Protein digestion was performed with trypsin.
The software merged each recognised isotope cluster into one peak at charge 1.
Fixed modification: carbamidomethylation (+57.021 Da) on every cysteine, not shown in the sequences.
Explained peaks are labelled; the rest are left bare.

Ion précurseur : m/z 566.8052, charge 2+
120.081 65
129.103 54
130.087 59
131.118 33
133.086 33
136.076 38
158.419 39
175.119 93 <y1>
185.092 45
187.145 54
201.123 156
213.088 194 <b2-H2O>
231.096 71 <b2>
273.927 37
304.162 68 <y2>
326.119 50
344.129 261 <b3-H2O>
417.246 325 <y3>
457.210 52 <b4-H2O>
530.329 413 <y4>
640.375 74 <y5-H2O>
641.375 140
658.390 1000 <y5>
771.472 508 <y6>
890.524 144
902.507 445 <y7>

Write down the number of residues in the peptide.
9 amino acid residues.

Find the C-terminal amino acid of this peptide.
R, arginine.

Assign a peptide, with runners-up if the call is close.
ETMIQILER (99%)

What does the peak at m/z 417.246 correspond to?
m/z 417.246 is y3: the last 3 residues (LER), charge 1+.